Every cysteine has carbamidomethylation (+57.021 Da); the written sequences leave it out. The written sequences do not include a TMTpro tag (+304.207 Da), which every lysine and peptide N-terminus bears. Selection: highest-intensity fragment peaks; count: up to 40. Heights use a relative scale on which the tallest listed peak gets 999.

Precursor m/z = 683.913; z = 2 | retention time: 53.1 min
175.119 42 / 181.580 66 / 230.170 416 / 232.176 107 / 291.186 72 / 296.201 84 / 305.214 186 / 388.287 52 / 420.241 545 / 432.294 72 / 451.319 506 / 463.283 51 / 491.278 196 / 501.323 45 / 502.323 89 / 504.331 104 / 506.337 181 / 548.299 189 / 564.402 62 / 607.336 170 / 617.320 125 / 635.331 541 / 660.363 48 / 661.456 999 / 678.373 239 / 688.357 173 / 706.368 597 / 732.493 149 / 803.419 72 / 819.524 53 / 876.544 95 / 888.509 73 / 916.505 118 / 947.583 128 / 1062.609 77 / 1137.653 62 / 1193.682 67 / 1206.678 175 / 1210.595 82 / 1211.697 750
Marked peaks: 451.319 (y1), 564.402 (y2), 661.456 (y3), 732.493 (y4), 819.524 (y5), 876.544 (y6), 947.583 (y7), 420.241 (b1), 491.278 (b2), 548.299 (b3), 635.331 (b4), 706.368 (b5), 803.419 (b6), 916.505 (b7), 617.320 (b4-H2O), 688.357 (b5-H2O), 463.283 (a2), 607.336 (a4), 678.373 (a5), 888.509 (a7), 305.214 (tag ion)
Interpretation: DAGSAPLK [0.99]
Elemental formula: C48[13C]14H105N11[15N]4O18 | Share of listed intensity explained: 67% | Bonds covered: 7 of 7 | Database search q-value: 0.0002 | Measured neutral mass: 1365.811 Da | Stretches of unproven order: none

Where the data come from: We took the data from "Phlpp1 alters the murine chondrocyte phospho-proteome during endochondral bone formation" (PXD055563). The sample material stems from Mus musculus. Digestion protease: trypsin. The measurements were made on Orbitrap Fusion Lumos.